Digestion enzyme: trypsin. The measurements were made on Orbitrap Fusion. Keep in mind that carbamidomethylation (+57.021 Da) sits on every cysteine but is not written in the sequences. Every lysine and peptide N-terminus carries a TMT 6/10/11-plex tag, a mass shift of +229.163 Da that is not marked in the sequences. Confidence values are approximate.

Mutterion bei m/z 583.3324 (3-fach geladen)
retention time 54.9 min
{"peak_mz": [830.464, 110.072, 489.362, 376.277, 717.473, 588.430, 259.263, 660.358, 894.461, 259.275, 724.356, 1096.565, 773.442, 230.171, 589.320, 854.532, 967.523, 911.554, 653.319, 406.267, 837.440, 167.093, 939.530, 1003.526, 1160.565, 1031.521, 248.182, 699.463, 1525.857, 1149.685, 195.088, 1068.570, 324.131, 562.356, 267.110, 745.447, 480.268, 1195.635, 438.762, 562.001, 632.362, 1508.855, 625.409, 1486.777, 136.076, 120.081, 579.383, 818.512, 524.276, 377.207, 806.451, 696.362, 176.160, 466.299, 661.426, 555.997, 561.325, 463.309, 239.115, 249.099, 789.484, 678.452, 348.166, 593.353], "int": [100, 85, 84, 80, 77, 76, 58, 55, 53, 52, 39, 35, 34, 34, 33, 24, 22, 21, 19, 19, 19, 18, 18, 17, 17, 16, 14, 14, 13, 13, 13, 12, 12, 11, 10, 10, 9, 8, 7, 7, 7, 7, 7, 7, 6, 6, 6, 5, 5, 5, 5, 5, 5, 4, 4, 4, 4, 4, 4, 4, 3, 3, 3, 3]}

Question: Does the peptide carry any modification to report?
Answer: Yes, the peptide is modified: oxidation on M1.

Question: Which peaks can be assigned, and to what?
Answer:
110.07 → imm. H
120.08 → imm. F
167.09 → internal GH-CO
195.09 → internal GH
230.17 → tag ion
239.12 → internal HE-CO
249.10 → internal HE-H2O
267.11 → internal HE
324.13 → internal GHE
376.28 → y1
377.21 → b1
489.36 → y2
524.28 → b2
562.00 → p-CH4SO³⁺
588.43 → y3
589.32 → b3-CH4SO
653.32 → b3
660.36 → b4-CH4SO
696.36 → a4
699.46 → y4-H2O
717.47 → y4
724.36 → b4
773.44 → b5-CH4SO
830.46 → b6-CH4SO
837.44 → b5
854.53 → y5
894.46 → b6
911.55 → y6
967.52 → b7-CH4SO
1003.53 → a7
1031.52 → b7
1096.57 → b8-CH4SO
1160.57 → b8
1195.64 → b9-CH4SO

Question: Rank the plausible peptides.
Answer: M[+15.9949]FEAIGHEVIK
Probability: 99%

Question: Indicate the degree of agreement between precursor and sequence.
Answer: Calculation gives m/z 583.3321, hence an error of +0.5 ppm.